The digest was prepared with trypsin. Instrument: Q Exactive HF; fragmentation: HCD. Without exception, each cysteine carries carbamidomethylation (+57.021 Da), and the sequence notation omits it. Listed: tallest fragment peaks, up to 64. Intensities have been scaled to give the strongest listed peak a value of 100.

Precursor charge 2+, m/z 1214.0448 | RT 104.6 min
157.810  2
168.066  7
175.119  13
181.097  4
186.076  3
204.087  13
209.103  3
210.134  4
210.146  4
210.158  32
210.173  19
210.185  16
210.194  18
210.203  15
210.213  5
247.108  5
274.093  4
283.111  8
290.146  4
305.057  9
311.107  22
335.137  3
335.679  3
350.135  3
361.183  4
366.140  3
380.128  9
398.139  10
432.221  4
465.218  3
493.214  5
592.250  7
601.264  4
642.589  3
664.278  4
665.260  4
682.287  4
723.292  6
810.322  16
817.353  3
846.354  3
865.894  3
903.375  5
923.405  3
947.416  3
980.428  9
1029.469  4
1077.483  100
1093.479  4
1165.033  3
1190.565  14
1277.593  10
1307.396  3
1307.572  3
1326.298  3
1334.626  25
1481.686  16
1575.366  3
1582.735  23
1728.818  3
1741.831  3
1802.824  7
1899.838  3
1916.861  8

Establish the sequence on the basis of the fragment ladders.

Precursor neutral mass is 2426.075 Da (m/z 1214.0448, charge state 2+).

The y-ion series, read from the C-terminus, with a start of 19.018 (water plus a proton):
y1 175.119: +156.101 = R
y2 290.146: +115.027 = D
y3 361.183: +71.037 = A
y4 432.221: +71.038 = A
y5 592.250: +160.029 = C(+57.02)
y6 723.292: +131.042 = M
y7 810.322: +87.030 = S
y8 923.405: +113.083 = L/I
y9 980.428: +57.023 = G
y10 1077.483: +97.055 = P
y11 1190.565: +113.082 = L/I
y12 1277.593: +87.028 = S
y13 1334.626: +57.033 = G
y14 1481.686: +147.060 = F
y15 1582.735: +101.049 = T
y17 1802.824: +220.089 = a mass that would fit G + Y
y18 1916.861: +114.037 = N
Intact peptide (MH+) less the final y ion: 510.22 = an unresolved gap

b ions: N-terminus first, starting mass one proton (1.007):
b2 311.107: +310.100 = a mass that would fit M(+15.99) + Y
b3 398.139: +87.032 = S
b ion 682.287: +284.148 = a mass that would fit Q + R

The complement of y 1916.861 lies 113.09 from b 398.139: L/I
The complement of y 1802.824 lies 57.02 from b 682.287: G
The complement of y 1582.735 lies 163.07 from b 682.287: Y

So far the sequence reads [310.100 Da]SLNGYTFGSLPGLSMCAADR, with masses in place of the unread parts. Each L may be isoleucine.

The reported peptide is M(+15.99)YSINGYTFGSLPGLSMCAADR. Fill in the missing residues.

The gap of 310.100 is M(+15.99)Y, calculated 310.099.
Calculated mass 2426.070 Da; observed 2426.075 Da.

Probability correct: 99%
Fragment annotation:
mz,ion
175.119,y1
247.108,b2-CH4SO
283.111,a2
290.146,y2
311.107,b2
335.137,int(NGY)
361.183,y3
380.128,b3-H2O
398.139,b3
432.221,y4
493.214,b4-H2O
592.250,y5
664.278,b6-H2O
665.260,b6-NH3
682.287,b6
723.292,y6
810.322,y7
923.405,y8
980.428,y9
1029.469,b9-CH4SO
1077.483,y10
1190.565,y11
1277.593,y12
1334.626,y13
1481.686,y14
1582.735,y15
1802.824,y17
1899.838,y18-NH3
1916.861,y18